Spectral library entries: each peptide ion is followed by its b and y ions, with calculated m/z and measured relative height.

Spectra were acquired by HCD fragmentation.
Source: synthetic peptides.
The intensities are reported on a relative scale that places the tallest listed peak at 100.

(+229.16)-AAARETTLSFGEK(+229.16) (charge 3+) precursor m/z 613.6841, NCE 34
300.195 : 22 [b4 2+],
301.207 : 13 [b1],
355.208 : 6 [y4 2+],
364.716 : 13 [b5 2+],
372.244 : 10 [b2],
376.276 : 49 [y1],
398.724 : 3 [y5 2+],
415.240 : 8 [b6 2+],
443.282 : 10 [b3],
465.764 : 18 [b7 2+],
505.318 : 21 [y2],
522.306 : 23 [b8 2+],
562.340 : 100 [y3],
565.822 : 33 [b9 2+],
639.356 : 15 [b10 2+],
667.867 : 12 [b11 2+],
698.885 : 3 [y10 2+],
709.408 : 44 [y4],
732.388 : 26 [b12 2+],
734.404 : 5 [y11 2+],
769.922 : 14 [y12 2+],
796.440 : 59 [y5],
909.524 : 12 [y6],
930.521 : 3 [b7],
1010.572 : 4 [y7],
1043.605 : 5 [b8],
1111.620 : 4 [y8],
1130.637 : 4 [b9],
1240.662 : 3 [y9],
1277.705 : 3 [b10]

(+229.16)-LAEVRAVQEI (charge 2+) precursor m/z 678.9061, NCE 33
132.102 : 12 [y1],
261.145 : 2 [y2],
343.254 : 32 [b1],
389.203 : 5 [y3],
399.755 : 17 [b5 2+],
414.291 : 13 [b2],
435.274 : 6 [b6 2+],
484.808 : 8 [b7 2+],
543.334 : 38 [b3],
548.837 : 20 [b8 2+],
613.359 : 100 [b9 2+],
642.402 : 8 [b4],
715.410 : 7 [y6],
798.503 : 1 [b5],
814.478 : 22 [y7],
943.521 : 4 [y8],
1014.558 : 20 [y9]

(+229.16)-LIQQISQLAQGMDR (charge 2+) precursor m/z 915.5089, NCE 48
175.119 : 64 [y1],
290.146 : 5 [y2],
343.254 : 100 [b1],
421.186 : 2 [y3],
456.338 : 36 [b2],
478.208 : 8 [y4],
584.397 : 28 [b3],
606.266 : 2 [y5],
677.304 : 6 [y6],
712.456 : 20 [b4],
790.388 : 3 [y7],
825.540 : 4 [b5],
912.572 : 3 [b6],
918.446 : 2 [y8],
1005.478 : 3 [y9],
1040.630 : 2 [b7],
1118.562 : 2 [y10],
1374.679 : 1 [y12]

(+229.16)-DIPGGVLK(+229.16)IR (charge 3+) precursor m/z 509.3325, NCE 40
175.119 : 53 [y1],
288.203 : 7 [y2],
323.234 : 1 [y3 2+],
345.197 : 76 [b1],
379.776 : 4 [y4 2+],
429.310 : 2 [y5 2+],
457.821 : 2 [y6 2+],
458.281 : 48 [b2],
486.332 : 5 [y7 2+],
534.858 : 100 [y8 2+],
555.334 : 1 [b3],
591.400 : 36 [y9 2+],
612.355 : 5 [b4],
619.897 : 31 [b8 2+],
645.461 : 3 [y3],
669.377 : 31 [b5],
676.439 : 12 [b9 2+],
758.545 : 4 [y4],
768.445 : 13 [b6],
881.529 : 3 [b7],
971.656 : 4 [y7],
1068.709 : 14 [y8]

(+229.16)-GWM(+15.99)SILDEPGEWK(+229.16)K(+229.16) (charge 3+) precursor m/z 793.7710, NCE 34
287.192 : 8 [b1],
367.270 : 3 [y2 2+],
376.276 : 13 [y1],
460.310 : 23 [y3 2+],
473.271 : 9 [b2],
524.831 : 5 [y4 2+],
553.342 : 2 [y5 2+],
601.869 : 100 [y6 2+],
620.306 : 5 [b3],
666.390 : 67 [y7 2+],
707.338 : 5 [b4],
723.903 : 7 [y8 2+],
733.534 : 5 [y2],
780.445 : 9 [y9 2+],
820.422 : 6 [b5],
836.987 : 5 [y10 2+],
880.503 : 6 [y11 2+],
919.613 : 4 [y3],
933.507 : 2 [b6],
954.021 : 1 [y12 2+],
1002.519 : 3 [b13 2+],
1048.533 : 13 [b7],
1105.677 : 3 [y5],
1177.576 : 7 [b8],
1202.730 : 7 [y6],
1331.772 : 1 [y7],
1446.799 : 1 [y8]

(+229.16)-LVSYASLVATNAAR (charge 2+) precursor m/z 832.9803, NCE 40
175.119 : 51 [y1],
246.156 : 5 [y2],
317.193 : 9 [y3],
343.254 : 100 [b1],
431.236 : 8 [y4],
442.323 : 37 [b2],
529.355 : 28 [b3],
532.284 : 7 [y5],
603.321 : 14 [y6],
692.418 : 15 [b4],
702.389 : 7 [y7],
763.455 : 17 [b5],
815.473 : 6 [y8],
850.487 : 27 [b6],
902.505 : 9 [y9],
963.571 : 12 [b7],
973.543 : 10 [y10],
1062.640 : 5 [b8],
1133.677 : 2 [b9],
1136.606 : 7 [y11],
1223.638 : 17 [y12],
1322.706 : 13 [y13]